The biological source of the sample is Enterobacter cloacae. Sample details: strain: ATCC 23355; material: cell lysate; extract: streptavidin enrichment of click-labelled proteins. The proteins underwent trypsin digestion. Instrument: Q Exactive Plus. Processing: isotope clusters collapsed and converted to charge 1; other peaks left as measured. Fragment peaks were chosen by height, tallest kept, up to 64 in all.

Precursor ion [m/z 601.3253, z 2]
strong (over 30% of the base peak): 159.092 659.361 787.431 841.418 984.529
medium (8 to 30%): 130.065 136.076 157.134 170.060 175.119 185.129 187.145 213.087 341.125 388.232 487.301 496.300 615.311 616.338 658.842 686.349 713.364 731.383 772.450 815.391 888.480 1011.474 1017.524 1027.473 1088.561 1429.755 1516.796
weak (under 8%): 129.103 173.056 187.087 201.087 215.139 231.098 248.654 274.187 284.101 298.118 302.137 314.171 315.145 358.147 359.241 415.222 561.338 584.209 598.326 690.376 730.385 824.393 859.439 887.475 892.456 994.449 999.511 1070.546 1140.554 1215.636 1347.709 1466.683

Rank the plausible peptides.
IAETPESVISR (prob. 99%)

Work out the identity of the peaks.
a(2)+ = 157.13; y(1)+ = 175.12; b(2)+ = 185.13; AET internal = 302.14; b(3)+ = 314.17; b(4)+ = 415.22; y(5)+ = 561.34; y(6)+ = 690.38; y(7)+ = 787.43; y(8)+ = 888.48; y(9)-H2O+ = 999.51; y(9)+ = 1017.52; y(10)-H2O+ = 1070.55; y(10)+ = 1088.56

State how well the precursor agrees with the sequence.
Calc. m/z 601.3248, error +0.9 ppm.

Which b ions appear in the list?
b2, b3 and b4.

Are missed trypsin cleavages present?
Zero missed sites.